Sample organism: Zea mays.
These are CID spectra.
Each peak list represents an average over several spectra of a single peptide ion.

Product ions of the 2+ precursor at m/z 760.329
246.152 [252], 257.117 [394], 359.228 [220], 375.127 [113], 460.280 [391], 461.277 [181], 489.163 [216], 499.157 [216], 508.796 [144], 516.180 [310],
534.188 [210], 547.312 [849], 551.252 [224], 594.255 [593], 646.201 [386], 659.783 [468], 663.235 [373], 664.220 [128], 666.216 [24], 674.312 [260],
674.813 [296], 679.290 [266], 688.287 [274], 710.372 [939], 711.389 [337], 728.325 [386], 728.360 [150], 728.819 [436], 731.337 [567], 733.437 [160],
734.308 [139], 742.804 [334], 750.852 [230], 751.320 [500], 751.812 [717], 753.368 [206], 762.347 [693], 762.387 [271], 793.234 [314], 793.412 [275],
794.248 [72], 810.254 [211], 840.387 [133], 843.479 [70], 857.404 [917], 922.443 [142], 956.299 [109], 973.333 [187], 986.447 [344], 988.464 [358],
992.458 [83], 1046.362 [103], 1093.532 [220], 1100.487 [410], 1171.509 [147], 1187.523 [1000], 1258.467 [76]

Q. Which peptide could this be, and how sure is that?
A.
1. SGGMSNEM(+15.99)YSTIAR 0.99

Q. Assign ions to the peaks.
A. y2 at 246.15, y3 at 359.23, y4 at 460.28, y5 at 547.31, y6 at 710.37, y7 at 857.40, y8 at 986.45, y9 at 1100.49, y10 at 1187.52, y10++ at 594.26, y11++ at 659.78, y12++ at 688.29, b6 at 534.19, b7 at 663.24, b8 at 810.25, b9 at 973.33, y7-CH4SO at 793.41, y7-NH3 at 840.39, y8-CH4SO at 922.44, y12-H2O++ at 679.29, b6-H2O at 516.18, b7-NH3 at 646.20, b8-NH3 at 793.23, b9-NH3 at 956.30, p-CH4SO++ at 728.33, p-H2O++ at 751.32, p-NH3++ at 751.81, y4 isotope at 461.28, p-CH4SO++ isotope at 728.82, b8-NH3 isotope at 794.25

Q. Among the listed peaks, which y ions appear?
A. y2, y3, y4, y5, y6, y7, y8, y9, y10, y11 and y12.

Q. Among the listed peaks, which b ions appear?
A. b6, b7, b8 and b9.

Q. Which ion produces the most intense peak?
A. The signal at m/z 1187.523 is annotated y10: the last 10 residues (SNEMYSTIAR), charge 1+.

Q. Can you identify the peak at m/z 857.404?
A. The ion y7 gives the peak at m/z 857.404; it corresponds to the last 7 residues (MYSTIAR), charge 1+.